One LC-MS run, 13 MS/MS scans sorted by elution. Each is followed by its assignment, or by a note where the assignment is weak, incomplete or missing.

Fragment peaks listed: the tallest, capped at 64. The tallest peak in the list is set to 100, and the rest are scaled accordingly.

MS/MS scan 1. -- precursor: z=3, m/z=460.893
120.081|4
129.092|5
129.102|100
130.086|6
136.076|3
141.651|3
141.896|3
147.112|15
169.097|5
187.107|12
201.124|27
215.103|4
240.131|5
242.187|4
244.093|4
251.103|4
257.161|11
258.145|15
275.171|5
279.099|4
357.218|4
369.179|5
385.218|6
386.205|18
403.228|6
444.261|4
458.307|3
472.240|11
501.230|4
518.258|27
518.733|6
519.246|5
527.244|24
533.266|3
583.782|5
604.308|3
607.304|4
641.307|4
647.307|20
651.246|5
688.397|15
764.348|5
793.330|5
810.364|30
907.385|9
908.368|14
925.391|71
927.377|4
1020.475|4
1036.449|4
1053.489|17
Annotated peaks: y1 +K (147.112), y2 +Q (275.171), y3 +Q (403.228), y4 +D (518.258), y5 +E (647.307), y6 +Y (810.364), y7 +D (925.391), y8 +K (1053.489), y8++ (527.244), y9++ +L (583.782), y10++ +D (641.307), b2 +VD (215.103), y1-H2O (129.102), y1-NH3 (130.086), y2-H2O (257.161), y2-NH3 (258.145), y3-H2O (385.218), y3-NH3 (386.205), y4-NH3 (501.230), y6-NH3 (793.330), y7-H2O (907.385), y7-NH3 (908.368), y8-NH3 (1036.449), y8-NH3++ (518.733), a2 (187.107), internal-LK (242.187), internal-DQ (244.093), internal-DY-CO (251.103), internal-DY (279.099), internal-DLKD (472.240), imm Y (136.076)
What it could be:
1. VDLKDYEDQQK (prob. 0.99)

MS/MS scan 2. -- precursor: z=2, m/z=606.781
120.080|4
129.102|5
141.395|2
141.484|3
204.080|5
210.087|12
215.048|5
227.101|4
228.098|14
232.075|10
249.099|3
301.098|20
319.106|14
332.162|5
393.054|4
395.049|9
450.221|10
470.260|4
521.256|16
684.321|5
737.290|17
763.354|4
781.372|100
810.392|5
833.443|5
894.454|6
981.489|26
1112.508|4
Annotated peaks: y7 (781.372), y8 +L (894.454), y9 +S (981.489), b2 +AC[Carbamidomethyl] (232.075), b3 +S (319.106), b3-H2O (301.098), a2 (204.080), imm F (120.080)
What it could be:
1. AC[Carbamidomethyl]SLAKTAFDE (prob. 0.70)

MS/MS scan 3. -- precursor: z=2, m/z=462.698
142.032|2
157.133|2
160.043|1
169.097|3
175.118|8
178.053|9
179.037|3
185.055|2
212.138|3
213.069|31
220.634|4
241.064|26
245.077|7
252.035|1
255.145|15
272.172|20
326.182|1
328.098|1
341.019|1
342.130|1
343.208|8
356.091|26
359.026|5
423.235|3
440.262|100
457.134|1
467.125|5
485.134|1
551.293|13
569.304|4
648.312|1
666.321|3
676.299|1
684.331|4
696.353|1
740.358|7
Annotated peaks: y1 +R (175.118), y2 +P (272.172), y3 +A (343.208), y4 +P (440.262), y4++ (220.634), y5 +E (569.304), y6 +D (684.331), b2 +C[Pyro-carbamidomethyl]P (241.064), b3 +D (356.091), b4 +E (485.134), y2-NH3 (255.145), y3-NH3 (326.182), y4-NH3 (423.235), y5-H2O (551.293), y6-H2O (666.321), b4-H2O (467.125), a2 (213.069), a3 (328.098), internal-PA (169.097), internal-DE (245.077), internal-PDE (342.130)
What it could be:
1. C[Pyro-carbamidomethyl]PDEPAPR (prob. 0.75)

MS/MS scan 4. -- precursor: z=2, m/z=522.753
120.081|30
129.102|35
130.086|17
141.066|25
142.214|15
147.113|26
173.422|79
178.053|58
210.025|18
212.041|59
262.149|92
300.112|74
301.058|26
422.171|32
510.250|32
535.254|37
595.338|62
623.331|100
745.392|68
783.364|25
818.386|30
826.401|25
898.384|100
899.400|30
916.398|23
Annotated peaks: y1 +K (147.113), y3 +C[Carbamidomethyl]D (422.171), y4 +I (535.254), y6 +PI (745.392), b2 +C[Pyro-carbamidomethyl]R (300.112), b4 +PI (510.250), b5 +I (623.331), b6 +C[Carbamidomethyl] (783.364), b7 +D (898.384), y1-H2O (129.102), y1-NH3 (130.086), a5 (595.338)
What it could be:
1. C[Pyro-carbamidomethyl]RPIIC[Carbamidomethyl]DK (prob. 0.75)

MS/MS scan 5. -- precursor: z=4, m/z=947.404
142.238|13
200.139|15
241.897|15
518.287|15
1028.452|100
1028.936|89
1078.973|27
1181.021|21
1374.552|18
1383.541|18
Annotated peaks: y4 (518.287), y17++ (1028.452), y18++ +T (1078.973), y20++ +GF (1181.021), y23-NH3++ (1374.552), b24-H2O++ (1383.541)
What it could be:
1. N[Deamidated]LQGSYVC[Carbamidomethyl]VC[Carbamidomethyl]DEGFTPTQDQHGC[Carbamidomethyl]EEVEQPHHK (prob. 0.40)
2. NLQGSYVC[Carbamidomethyl]VC[Carbamidomethyl]DEGFTPTQDQHGC[Carbamidomethyl]EEVEQPHHK at M+1 (prob. 0.10)
3. NLQ[Deamidated]GSYVC[Carbamidomethyl]VC[Carbamidomethyl]DEGFTPTQDQHGC[Carbamidomethyl]EEVEQPHHK (prob. 0.05)
Either deamidation, or the instrument picked a heavier isotope.

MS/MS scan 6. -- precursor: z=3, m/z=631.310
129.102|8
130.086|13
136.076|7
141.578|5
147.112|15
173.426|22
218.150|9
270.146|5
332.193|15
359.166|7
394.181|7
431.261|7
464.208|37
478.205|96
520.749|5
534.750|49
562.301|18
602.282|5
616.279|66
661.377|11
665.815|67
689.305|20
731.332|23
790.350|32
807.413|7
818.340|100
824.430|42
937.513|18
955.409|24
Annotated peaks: y1 +K (147.112), y2 +A (218.150), y3 +N (332.193), y4 +V (431.261), y5 +M (562.301), y6 +V (661.377), y7 +Y (824.430), y8 +L (937.513), b3 +RSD (359.166), b6 +C[Carbamidomethyl]LG (689.305), b7 +E (818.340), b8 +H (955.409), b8++ (478.205), b9++ +L (534.750), b10++ +Y (616.279), b11++ +V (665.815), b12++ +M (731.332), y1-H2O (129.102), y1-NH3 (130.086), y7-NH3 (807.413), a7 (790.350), internal-YVM (394.181), imm Y (136.076)
What it could be:
1. RSDC[Carbamidomethyl]LGEHLYVMVNAK (prob. 0.99)

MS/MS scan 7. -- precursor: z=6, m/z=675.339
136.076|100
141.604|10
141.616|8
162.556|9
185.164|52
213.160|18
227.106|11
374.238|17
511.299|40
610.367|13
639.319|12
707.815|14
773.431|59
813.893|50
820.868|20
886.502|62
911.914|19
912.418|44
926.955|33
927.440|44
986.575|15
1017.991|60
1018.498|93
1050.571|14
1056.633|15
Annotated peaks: y3 +NLK (374.238), y4 +H (511.299), y5 +V (610.367), y6 +Y (773.431), b2 +LV (213.160), b14++ (813.893), b18-H2O++ (1017.991), a2 (185.164), imm Y (136.076), b18-H2O++ M+1 (1018.498)
What it could be:
1. LVNTISWHHEHGSQPELSYLMASGSNNAVIYVHNLK at M+1 (prob. 0.75)
2. LVNTISWHHEHGSQPELSYLMASGSNN[Deamidated]AVIYVHNLK (prob. 0.10)
Either deamidation, or the instrument picked a heavier isotope.

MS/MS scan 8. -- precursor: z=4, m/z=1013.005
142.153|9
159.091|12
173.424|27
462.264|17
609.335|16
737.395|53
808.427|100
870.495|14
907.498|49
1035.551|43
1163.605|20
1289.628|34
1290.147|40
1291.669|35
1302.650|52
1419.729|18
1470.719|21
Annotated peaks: y4 (462.264), y5 +F (609.335), y6 +Q (737.395), y7 +A (808.427), y8 +V (907.498), y9 +Q (1035.551), y10 +Q (1163.605), y11 +Q (1291.669), y12 +Q (1419.729), y22++ (1289.628), b8 (870.495), b12 (1302.650), b14 +PA (1470.719), imm W (159.091)
What it could be:
1. KQSVNISLSGC[Carbamidomethyl]QPAPEGYSPTLQWQQQQVAQFSTVR at M+1 (prob. 0.90)

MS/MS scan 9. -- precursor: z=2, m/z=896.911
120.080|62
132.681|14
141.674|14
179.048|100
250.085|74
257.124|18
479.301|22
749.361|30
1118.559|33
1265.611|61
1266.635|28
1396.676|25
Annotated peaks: y1 +C[Carbamidomethyl] (179.048), y2 +A (250.085), b3 +AAN (257.124), b11 (1118.559), b13 +FM (1396.676), imm F (120.080)
What it could be:
1. AANIPEHNTIGFMFAC[Carbamidomethyl] (prob. 0.90)

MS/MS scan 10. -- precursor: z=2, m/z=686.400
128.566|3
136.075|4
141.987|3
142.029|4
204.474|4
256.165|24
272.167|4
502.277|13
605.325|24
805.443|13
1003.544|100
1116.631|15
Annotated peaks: y5 (605.325), y7 +SI (805.443), y9 +PT (1003.544), y9++ (502.277), y10 +L (1116.631), b3 +AAI (256.165)
What it could be:
1. AAILPTSIFLTN[Ammonia-loss]K (prob. 0.35)

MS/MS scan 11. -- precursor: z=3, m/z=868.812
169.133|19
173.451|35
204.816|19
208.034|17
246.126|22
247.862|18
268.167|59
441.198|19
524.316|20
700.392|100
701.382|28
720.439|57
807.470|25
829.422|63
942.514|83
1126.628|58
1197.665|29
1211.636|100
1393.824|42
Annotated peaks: y6 (700.392), y7 +E (829.422), y8 +L (942.514), y10 +AL (1126.628), y11 +A (1197.665), b11 (1211.636), a2 (246.126), internal-PDEV (441.198)
What it could be:
1. C[Carbamidomethyl]LMSPVKPQGIPVAALLEPDEVLK (prob. 0.90)

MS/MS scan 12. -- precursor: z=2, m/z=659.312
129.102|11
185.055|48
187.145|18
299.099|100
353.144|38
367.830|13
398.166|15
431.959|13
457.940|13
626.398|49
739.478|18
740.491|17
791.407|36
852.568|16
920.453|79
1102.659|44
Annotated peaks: y6 (791.407), y7 +E (920.453), b2 +SN[Ammonia-loss] (185.055), b3 +N (299.099), b4 +V (398.166), y1-H2O (129.102)
What it could be:
1. SN[Ammonia-loss]NVEMDWVLK (prob. 0.35)

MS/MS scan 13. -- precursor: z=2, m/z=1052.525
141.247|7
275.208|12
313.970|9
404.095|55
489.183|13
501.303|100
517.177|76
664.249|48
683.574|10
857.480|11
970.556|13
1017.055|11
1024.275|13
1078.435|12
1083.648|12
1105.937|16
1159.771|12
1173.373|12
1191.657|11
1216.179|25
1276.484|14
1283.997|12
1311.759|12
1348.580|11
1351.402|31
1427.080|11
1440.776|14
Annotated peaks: y2 +KK (275.208), y4 +PE (501.303), y7 +NEI (857.480), y8 +L (970.556), y9 +L (1083.648), y11 +DL (1311.759), y12 +E (1440.776), b3 +C[Pyro-carbamidomethyl]EM (404.095), b4 +L (517.177), b5 +F (664.249), a4 (489.183)
What it could be:
1. C[Pyro-carbamidomethyl]EMLFEDLLLNEIPEKK (prob. 0.70)

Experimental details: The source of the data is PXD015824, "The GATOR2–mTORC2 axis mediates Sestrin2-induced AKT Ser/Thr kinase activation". The sample originates from Homo sapiens. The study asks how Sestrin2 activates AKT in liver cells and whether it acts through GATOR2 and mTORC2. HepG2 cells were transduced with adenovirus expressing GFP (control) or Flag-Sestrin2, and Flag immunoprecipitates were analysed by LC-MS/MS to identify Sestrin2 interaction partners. Proteolysis: trypsin. The fragmentation method was HCD, and the measurements were made on Orbitrap Fusion.